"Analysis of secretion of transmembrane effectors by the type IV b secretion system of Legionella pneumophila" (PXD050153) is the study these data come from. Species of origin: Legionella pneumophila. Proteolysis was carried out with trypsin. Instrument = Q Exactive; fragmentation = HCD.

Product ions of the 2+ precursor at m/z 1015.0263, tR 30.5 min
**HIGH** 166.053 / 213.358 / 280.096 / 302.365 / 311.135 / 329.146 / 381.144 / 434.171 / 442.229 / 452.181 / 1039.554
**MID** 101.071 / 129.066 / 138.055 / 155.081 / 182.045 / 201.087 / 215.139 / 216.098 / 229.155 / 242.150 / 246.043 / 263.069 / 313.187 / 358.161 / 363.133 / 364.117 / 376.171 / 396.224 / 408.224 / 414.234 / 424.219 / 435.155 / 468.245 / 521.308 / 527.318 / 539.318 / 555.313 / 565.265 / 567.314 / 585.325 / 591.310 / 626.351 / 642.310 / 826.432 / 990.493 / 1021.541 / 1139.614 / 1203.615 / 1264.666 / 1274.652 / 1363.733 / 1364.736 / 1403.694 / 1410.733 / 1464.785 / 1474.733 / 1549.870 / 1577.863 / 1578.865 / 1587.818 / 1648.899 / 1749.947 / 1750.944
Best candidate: EAQIIAEAGRPGAVTIATNM[Oxidation] 0.99
Precursor error: +3.5 ppm
Bonds covered: 15 of 19
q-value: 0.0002
Organism: Legionella pneumophila
Measured neutral mass: 2028.038 Da
Cleavage: one end was not made by the enzyme
Annotated peaks:
  166.05 y1+
  280.10 y2+
  381.14 y3+
  452.18 y4+
  565.27 y5+
  990.49 y10+
  1203.62 y12+
  1274.65 y13+
  1403.69 y14+
  1474.73 y15+
  1587.82 y16+
  201.09 b2+
  329.15 b3+
  442.23 b4+
  555.31 b5+
  626.35 b6+
  826.43 b8+
  1039.55 b10+
  1264.67 b13+
  1363.73 b14+
  1464.79 b15+
  1577.86 b16+
  1648.90 b17+
  1749.95 b18+
  216.10 y2-CH4SO+
  263.07 y2-NH3+
  363.13 y3-H2O+
  364.12 y3-NH3+
  434.17 y4-H2O+
  435.16 y4-NH3+
  1139.61 y12-CH4SO+
  1410.73 y15-CH4SO+
  311.14 b3-H2O+
  424.22 b4-H2O+
  1021.54 b10-H2O+
  414.23 a4+
  527.32 a5+
  1549.87 a16+
  129.07 internal AG
  155.08 internal PG
  215.14 internal TI
  242.15 internal QI
  313.19 internal AQI
  539.32 internal PGAVTI
  101.07 Imm-Q
  1364.74 b14+ 13C
  1578.87 b16+ 13C
  1750.94 b18+ 13C